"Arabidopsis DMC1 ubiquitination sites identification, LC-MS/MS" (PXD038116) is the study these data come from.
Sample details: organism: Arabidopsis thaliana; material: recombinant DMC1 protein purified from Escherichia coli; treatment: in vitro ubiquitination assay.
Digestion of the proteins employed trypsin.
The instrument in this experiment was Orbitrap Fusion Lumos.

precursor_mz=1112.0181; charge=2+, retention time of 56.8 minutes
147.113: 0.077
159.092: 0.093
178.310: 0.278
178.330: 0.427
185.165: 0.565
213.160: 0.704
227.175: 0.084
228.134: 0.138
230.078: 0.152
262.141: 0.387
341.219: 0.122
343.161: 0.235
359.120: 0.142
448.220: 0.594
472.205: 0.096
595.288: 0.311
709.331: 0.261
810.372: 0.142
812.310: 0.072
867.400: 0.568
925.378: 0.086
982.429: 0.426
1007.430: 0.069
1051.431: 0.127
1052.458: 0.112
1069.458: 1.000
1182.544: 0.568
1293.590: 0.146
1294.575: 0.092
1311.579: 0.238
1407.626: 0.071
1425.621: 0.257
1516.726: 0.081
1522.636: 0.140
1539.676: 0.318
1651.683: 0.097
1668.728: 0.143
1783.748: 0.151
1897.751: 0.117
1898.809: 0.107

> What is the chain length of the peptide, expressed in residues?
Length: 19 residues.

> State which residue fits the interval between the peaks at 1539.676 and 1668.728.
Observed 129.052, residue mass 129.043, matched to glutamate (E).

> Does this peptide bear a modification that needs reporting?
No modification to report.

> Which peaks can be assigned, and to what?
y9	1069.458
b2	213.160
y3	448.220
y7	867.400
y10	1182.544
a2	185.165
y8	982.429
y2	262.141
y13	1539.676
y4	595.288
y5	709.331
y12	1425.621
y11	1311.579
LND internal	343.161
ND internal	230.078
y15	1783.748
y11-H2O	1293.590
y14	1668.728
NDE internal	359.120
y6	810.372
y13-NH3	1522.636
LN internal	228.134
LLN internal	341.219
y14-NH3	1651.683
LNDE internal	472.205
W immonium	159.092
y11-NH3	1294.575
LL internal	227.175
y1	147.113
y12-H2O	1407.626

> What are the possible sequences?
VLLNDENNELSDGTNFWDK (prob. 99%)

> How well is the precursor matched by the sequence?
m/z calculated: 1112.0137. Resulting error: +4.0 ppm.

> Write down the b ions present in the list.
b2.